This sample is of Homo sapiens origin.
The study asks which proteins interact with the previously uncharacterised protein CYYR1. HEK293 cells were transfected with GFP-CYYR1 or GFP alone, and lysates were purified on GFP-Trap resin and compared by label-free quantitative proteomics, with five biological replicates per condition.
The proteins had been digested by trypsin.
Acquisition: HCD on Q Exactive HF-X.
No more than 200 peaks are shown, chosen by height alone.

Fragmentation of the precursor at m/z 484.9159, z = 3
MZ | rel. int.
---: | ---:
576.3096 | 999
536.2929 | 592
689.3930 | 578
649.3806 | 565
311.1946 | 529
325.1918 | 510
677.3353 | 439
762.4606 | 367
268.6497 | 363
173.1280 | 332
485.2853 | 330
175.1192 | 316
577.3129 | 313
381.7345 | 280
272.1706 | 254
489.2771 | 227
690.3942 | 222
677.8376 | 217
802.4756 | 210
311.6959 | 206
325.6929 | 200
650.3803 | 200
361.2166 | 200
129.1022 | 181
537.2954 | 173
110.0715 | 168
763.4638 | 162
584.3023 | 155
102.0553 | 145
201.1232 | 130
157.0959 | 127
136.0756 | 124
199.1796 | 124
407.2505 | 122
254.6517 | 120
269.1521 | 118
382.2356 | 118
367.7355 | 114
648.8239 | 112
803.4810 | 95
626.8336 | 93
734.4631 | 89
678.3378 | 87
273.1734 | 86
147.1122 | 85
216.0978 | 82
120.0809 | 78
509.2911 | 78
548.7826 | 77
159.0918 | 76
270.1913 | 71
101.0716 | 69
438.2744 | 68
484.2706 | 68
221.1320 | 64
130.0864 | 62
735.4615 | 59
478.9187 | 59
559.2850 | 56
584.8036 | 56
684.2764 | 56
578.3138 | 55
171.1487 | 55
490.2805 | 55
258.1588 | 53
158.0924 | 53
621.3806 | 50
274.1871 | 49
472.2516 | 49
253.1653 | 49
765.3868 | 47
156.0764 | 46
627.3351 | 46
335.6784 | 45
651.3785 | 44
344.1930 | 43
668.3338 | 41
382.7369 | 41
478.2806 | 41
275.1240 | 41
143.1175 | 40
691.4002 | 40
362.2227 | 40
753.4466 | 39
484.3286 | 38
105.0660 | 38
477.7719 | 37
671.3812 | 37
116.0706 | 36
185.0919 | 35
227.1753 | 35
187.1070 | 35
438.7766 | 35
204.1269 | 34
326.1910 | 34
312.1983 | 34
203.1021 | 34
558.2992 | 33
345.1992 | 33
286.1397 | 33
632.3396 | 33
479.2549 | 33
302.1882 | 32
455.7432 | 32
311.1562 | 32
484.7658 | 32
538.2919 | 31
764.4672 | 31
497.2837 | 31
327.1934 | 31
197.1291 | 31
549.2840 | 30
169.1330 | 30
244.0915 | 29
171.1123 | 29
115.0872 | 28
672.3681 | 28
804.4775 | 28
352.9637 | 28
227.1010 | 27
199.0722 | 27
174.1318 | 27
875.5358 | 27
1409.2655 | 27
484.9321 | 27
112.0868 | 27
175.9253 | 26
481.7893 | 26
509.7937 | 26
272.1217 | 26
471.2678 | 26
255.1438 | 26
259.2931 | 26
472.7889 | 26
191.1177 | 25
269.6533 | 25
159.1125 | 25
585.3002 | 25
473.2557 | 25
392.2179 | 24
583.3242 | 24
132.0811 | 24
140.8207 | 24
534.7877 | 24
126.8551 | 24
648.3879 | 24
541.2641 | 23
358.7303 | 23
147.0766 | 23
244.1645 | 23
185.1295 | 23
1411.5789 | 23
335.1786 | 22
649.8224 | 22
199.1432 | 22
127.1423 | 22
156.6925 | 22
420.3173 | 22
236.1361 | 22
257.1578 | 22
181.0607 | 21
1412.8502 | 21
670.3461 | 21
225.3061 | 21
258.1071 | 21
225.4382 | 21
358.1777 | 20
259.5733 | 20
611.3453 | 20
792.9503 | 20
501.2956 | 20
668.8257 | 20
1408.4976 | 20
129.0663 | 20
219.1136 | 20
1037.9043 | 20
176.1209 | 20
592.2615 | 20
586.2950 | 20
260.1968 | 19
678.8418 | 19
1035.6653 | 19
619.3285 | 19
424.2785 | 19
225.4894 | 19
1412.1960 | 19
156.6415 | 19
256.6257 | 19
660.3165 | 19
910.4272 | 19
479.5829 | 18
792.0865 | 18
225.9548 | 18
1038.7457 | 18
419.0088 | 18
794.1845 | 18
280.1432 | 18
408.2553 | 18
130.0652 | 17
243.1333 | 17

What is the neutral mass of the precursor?
A neutral mass of 1451.726 Da follows from (m/z − 1.00728) × 3.

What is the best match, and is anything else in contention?
VGEAWQERPGAPR - secure

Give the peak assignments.
y1+ 175.1192
y2+ 272.1706
y5+ 497.2837
y8++ 455.7432
y9++ 548.7826
y10++ 584.3023
y11++ 648.8239
y12++ 677.3353
b2+ 157.0959
b3+ 286.1397
y1-NH3+ 158.0924
y2-NH3+ 255.1438
y7-NH3+ 765.3868
y12-H2O++ 668.3338
y12-NH3++ 668.8257
a2+ 129.1022
precursor-H2O+++ 478.9187
imm(Q) 101.0716
imm(E) 102.0553
imm(R-NH3) 112.0868
imm(W) 159.0918
y1+ isotope 176.1209
y2+ isotope 273.1734
precursor-H2O+++ isotope 479.2549
y9++ isotope 549.2840
y10++ isotope 584.8036
y10++ 2nd isotope 585.3002
y12++ isotope 677.8376
y12++ 2nd isotope 678.3378
y12++ 3rd isotope 678.8418
Likely interfering peptide: LRHEILLSQSVR/3 at m/z 484.29, with b2+ 270.1913, y2+ 274.1871, y3+ 361.2166, b3+ 407.2505, y4+ 489.2771, b4+ 536.2929, y5+ 576.3096, b5+ 649.3806, y6+ 689.3930, b6+ 762.4606, y7+ 802.4756